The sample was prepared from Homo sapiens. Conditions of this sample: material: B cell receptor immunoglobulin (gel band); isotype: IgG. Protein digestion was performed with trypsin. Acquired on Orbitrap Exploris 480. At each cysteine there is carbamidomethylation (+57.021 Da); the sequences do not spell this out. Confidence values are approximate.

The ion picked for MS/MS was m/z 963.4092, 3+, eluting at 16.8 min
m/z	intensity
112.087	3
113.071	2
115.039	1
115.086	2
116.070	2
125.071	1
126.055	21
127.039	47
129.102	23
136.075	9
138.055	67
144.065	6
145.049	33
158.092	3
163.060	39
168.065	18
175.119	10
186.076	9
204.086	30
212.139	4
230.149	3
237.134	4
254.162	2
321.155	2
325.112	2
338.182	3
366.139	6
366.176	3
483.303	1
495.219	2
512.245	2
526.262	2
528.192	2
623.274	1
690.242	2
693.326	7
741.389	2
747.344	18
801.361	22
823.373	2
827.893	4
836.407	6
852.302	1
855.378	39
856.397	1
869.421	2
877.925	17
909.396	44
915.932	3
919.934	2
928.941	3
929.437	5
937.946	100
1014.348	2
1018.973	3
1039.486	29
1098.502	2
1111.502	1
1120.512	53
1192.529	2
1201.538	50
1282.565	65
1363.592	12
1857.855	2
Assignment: TKPREEQYN(+1216.42)STYR
Estimated confidence: 90%
Elemental formula: C117H186N24O60; Calculated monoisotopic mass: 2887.2241 Da; Precursor mass error: -6.3 ppm; Matched intensity: 66%; Order taken from the database: T1-K2, P3-R4, Q7-N9, S10-T11
Interpreted peaks: 112.087 = immonium R-NH3; 136.075 = immonium Y; 138.055 = HexNAc fragment oxonium; 144.065 = HexNAc fragment oxonium; 158.092 = y1-NH3; 168.065 = HexNAc-2H2O oxonium; 175.119 = y1; 186.076 = HexNAc-H2O oxonium; 204.086 = HexNAc oxonium; 212.139 = b2-H2O; 230.149 = b2; 254.162 = int PR; 321.155 = y2-NH3; 338.182 = y2; 366.139 = HexHexNAc oxonium; 483.303 = b4; 512.245 = int PREE; 526.262 = y4; 528.192 = Hex2HexNAc oxonium; 623.274 = y5-NH3; 693.326 = Y2 3+; 741.389 = b6; 747.344 = Y3 3+; 801.361 = Y4 3+; 836.407 = Y0 2+; 855.378 = Y5 3+; 937.946 = Y1 2+; 1039.486 = Y2 2+; 1120.512 = Y3 2+; 1201.538 = Y4 2+; 1282.565 = Y5 2+